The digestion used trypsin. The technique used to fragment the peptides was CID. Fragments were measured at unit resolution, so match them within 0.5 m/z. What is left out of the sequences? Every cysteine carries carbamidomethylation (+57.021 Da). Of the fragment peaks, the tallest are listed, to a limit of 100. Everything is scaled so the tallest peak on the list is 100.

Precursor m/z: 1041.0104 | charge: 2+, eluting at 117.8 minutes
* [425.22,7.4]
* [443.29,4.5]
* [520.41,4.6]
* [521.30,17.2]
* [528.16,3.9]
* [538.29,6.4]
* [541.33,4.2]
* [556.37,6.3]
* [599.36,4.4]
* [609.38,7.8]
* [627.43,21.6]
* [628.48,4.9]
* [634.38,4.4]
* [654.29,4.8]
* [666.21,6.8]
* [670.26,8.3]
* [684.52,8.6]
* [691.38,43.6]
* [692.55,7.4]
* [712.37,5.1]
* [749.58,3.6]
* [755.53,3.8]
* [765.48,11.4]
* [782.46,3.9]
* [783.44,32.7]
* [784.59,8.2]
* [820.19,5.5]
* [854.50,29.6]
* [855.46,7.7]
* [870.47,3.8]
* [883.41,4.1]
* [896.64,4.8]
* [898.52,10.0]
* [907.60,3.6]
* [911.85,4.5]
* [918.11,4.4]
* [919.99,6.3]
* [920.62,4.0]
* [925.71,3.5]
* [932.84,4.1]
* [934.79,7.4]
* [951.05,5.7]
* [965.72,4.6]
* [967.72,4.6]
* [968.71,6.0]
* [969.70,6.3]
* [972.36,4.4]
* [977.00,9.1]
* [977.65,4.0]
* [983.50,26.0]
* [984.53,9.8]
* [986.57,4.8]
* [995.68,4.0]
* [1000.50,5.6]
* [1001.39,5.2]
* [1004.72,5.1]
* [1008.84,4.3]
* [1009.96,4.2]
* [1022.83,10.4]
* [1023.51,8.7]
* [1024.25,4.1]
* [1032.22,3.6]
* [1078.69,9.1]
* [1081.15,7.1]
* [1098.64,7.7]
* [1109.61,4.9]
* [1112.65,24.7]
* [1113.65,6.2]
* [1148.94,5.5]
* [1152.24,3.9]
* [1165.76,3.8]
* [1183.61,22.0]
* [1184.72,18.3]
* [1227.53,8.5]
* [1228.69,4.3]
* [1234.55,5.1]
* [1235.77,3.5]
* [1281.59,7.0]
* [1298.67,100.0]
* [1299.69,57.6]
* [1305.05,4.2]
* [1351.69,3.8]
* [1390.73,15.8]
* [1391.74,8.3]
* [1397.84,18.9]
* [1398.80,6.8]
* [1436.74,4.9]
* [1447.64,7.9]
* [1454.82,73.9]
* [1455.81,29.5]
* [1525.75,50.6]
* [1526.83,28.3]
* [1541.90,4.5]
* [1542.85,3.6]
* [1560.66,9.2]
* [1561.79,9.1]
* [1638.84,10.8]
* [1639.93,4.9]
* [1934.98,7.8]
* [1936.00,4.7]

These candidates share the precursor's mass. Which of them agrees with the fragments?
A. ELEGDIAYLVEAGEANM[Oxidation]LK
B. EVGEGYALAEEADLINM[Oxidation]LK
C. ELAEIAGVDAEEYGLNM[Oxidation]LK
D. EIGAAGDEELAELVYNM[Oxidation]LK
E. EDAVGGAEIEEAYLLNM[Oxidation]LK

Choice C, ELAEIAGVDAEEYGLNM[Oxidation]LK. Matched b and y ion counts: 7 for A, 7 for B, 27 for C, 13 for D and 6 for E.

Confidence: very strong, 99%
Identified fragments:
m/z 521.30: y4
m/z 634.38: y5 +L
m/z 691.38: y6 +G
m/z 854.50: y7 +Y
m/z 983.50: y8 +E
m/z 1112.65: y9 +E
m/z 1183.61: y10 +A
m/z 1298.67: y11 +D
m/z 1397.84: y12 +V
m/z 1454.82: y13 +G
m/z 1525.75: y14 +A
m/z 1638.84: y15 +I
m/z 919.99: y17²⁺ +AE
m/z 443.29: b4
m/z 556.37: b5 +I
m/z 627.43: b6 +A
m/z 684.52: b7 +G
m/z 783.44: b8 +V
m/z 898.52: b9 +D
m/z 1098.64: b11 +AE
m/z 1227.53: b12 +E
m/z 1390.73: b13 +Y
m/z 1447.64: b14 +G
m/z 1560.66: b15 +L
m/z 1281.59: y11-NH3
m/z 1436.74: y13-H2O
m/z 425.22: b4-H2O
m/z 538.29: b5-H2O
m/z 609.38: b6-H2O
m/z 765.48: b8-H2O
m/z 599.36: a6
m/z 755.53: a8
m/z 870.47: a9
m/z 1032.22: precursor-H2O²⁺
m/z 628.48: b6 13C
m/z 692.55: y6 13C
m/z 784.59: b8 13C
m/z 855.46: y7 13C
m/z 984.53: y8 13C
m/z 1113.65: y9 13C
m/z 1184.72: y10 13C
m/z 1228.69: b12 13C
m/z 1299.69: y11 13C
m/z 1391.74: b13 13C
m/z 1398.80: y12 13C
m/z 1455.81: y13 13C
m/z 1526.83: y14 13C
m/z 1561.79: b15 13C
m/z 1639.93: y15 13C